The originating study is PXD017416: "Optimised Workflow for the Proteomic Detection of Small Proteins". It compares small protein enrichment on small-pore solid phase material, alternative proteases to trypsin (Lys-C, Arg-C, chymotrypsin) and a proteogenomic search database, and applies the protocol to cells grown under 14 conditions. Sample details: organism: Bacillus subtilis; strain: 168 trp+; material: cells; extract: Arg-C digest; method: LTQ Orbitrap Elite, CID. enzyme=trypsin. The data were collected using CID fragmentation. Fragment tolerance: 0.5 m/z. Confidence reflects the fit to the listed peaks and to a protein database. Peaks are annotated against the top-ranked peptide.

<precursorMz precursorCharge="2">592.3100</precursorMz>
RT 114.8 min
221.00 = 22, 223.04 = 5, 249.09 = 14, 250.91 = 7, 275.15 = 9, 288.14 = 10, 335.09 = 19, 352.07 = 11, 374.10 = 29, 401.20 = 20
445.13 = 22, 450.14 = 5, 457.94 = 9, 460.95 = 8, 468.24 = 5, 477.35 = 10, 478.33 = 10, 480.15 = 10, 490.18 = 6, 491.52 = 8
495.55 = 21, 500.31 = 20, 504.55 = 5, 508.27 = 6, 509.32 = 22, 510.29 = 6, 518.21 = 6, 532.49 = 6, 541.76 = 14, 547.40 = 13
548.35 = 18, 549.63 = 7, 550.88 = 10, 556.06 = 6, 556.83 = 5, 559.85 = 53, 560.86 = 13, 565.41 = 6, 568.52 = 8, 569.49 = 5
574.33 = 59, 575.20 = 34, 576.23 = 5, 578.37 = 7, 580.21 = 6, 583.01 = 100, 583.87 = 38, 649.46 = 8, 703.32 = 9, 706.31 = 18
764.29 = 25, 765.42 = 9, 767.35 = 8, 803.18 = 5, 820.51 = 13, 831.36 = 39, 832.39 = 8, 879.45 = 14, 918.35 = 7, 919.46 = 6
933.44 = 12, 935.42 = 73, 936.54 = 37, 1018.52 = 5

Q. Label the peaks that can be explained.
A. 583.01 -> p-18(2+), 935.42 -> y8, 936.54 -> y8+i, 221.00 -> a2, 401.20 -> y3, 706.31 -> y6, 548.35 -> y4, 249.09 -> b2, 541.76 -> y9(2+), 820.51 -> y7, 288.14 -> y2, 649.46 -> y5, 918.35 -> y8-17, 518.21 -> b5-17, 468.24 -> y8(2+), 450.14 -> a4

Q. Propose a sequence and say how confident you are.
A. TFDNGTFIIR
Assignment confidence: almost certain
Also possible: none found

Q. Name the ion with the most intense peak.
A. m/z 583.01 is identified as p-18(2+), representing the whole peptide after loss of water.